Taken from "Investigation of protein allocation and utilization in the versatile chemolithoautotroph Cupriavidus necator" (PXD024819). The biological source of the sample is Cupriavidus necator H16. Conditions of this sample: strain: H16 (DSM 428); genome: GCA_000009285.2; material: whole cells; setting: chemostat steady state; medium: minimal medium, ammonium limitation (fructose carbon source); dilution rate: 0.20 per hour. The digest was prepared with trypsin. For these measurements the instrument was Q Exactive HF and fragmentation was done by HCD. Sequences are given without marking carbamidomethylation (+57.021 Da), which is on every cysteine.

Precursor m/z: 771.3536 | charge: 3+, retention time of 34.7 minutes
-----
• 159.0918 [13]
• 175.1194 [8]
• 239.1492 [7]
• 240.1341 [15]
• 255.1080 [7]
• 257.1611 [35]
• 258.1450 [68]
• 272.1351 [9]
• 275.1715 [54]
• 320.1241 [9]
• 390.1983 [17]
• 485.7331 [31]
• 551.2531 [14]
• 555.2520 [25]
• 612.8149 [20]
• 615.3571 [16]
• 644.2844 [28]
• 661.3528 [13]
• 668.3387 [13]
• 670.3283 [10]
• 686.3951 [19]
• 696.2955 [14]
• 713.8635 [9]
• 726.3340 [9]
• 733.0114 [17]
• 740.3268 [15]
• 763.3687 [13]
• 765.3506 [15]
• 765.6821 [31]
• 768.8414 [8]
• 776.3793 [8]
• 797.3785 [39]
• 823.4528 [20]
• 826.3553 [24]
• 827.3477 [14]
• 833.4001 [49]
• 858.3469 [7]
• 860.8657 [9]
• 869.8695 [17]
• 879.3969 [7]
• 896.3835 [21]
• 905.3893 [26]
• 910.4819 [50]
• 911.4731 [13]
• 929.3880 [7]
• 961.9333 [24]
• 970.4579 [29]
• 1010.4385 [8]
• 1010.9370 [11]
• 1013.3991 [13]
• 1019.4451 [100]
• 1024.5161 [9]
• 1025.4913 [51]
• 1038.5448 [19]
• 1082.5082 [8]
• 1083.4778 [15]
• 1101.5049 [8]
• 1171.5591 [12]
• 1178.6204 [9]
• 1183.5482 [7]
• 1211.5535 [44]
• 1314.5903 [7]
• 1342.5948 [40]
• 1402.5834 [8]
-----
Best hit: DRAPDLEIDGEMHGDSALDQK - very high, 99%
PTMs: none
Molecular formula: C94H150N28O38S
Theoretical neutral mass: 2311.0387 Da
Share of listed intensity explained: 73%
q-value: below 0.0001
Organism: Cupriavidus necator
Precursor neutral mass: 2311.039 Da
Peak labels: 275.1715 is y2, 390.1983 is y3, 661.3528 is y6, 776.3793 is y7, 833.4001 is y8, 970.4579 is y9, 485.7331 is y9^2+, 1101.5049 is y10, 551.2531 is y10^2+, 644.2844 is y12^2+, 1402.5834 is y13, 879.3969 is y16^2+, 733.0114 is y20^3+, 272.1351 is b2, 555.2520 is b5, 668.3387 is b6, 797.3785 is b7, 1025.4913 is b9, 1082.5082 is b10, 1211.5535 is b11, 1342.5948 is b12, 740.3268 is b13^2+, 768.8414 is b14^2+, 826.3553 is b15^2+, 869.8695 is b16^2+, 905.3893 is b17^2+, 961.9333 is b18^2+, 1019.4451 is b19^2+, 1083.4778 is b20^2+, 257.1611 is y2-18, 258.1450 is y2-17, 255.1080 is b2-17, 860.8657 is b16-18^2+, 896.3835 is b17-18^2+, 1010.4385 is b19-18^2+, 1010.9370 is b19-17^2+, 765.3506 is precursor-18^3+, 765.6821 is precursor-17^3+